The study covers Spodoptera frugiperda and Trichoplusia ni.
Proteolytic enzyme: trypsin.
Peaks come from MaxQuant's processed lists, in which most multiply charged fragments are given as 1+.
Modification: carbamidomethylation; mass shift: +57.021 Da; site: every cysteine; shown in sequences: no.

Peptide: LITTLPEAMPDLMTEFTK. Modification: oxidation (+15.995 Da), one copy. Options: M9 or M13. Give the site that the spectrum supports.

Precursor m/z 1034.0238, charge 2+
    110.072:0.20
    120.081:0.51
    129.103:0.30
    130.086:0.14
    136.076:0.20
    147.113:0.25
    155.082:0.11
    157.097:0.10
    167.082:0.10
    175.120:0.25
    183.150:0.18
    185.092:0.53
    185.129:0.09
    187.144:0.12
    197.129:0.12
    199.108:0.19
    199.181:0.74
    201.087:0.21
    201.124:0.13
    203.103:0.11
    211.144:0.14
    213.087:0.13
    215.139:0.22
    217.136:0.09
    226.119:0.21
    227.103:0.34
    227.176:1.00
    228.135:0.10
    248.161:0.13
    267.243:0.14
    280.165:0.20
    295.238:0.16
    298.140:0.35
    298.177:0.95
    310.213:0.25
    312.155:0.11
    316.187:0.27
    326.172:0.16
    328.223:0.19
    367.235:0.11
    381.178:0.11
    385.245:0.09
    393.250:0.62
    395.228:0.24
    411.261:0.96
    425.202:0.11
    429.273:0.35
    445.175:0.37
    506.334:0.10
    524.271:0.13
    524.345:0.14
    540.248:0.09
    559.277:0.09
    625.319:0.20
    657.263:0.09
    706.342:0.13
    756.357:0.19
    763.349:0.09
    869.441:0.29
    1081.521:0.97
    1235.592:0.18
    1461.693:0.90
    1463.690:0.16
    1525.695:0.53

Site = M9; peptide = LITTLPEAM(ox)PDLMTEFTK. Putting the modification on M9 matches y6 at 756.357, y7 at 869.441 and y9 at 1081.521; putting it on M13 does not.

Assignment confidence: 99%
Labelled peaks: 227.176 [b2]; 1081.521 [y9]; 411.261 [b4-H2O]; 298.177 [internal ITT-H2O]; 1461.693 [y13-CH4SO]; 199.181 [a2]; 185.092 [internal PD-CO]; 1525.695 [y13]; 120.081 [F immonium]; 445.175 [internal PEAM(ox)]; 429.273 [b4]; 298.140 [internal PEA]; 227.103 [internal PE]; 129.103 [y1-H2O]; 869.441 [y7]; 316.187 [internal ITT]; 147.113 [y1]; 310.213 [b3-H2O]; 395.228 [y3]; 215.139 [internal IT]; 201.087 [internal EA]; 625.319 [y5]; 328.223 [b3]; 756.357 [y6]; 199.108 [internal PE-CO]; 1235.592 [y11-CH4SO]; 183.150 [internal LP-CO]; 326.172 [internal PDL]; 211.144 [internal LP]; 130.086 [y1-NH3]; 524.345 [b5-H2O]; 213.087 [internal PD]; 248.161 [y2]; 524.271 [y4]; 197.129 [internal IT-H2O]; 187.144 [internal IT-CO]; 203.103 [internal TT]; 763.349 [y13 2+]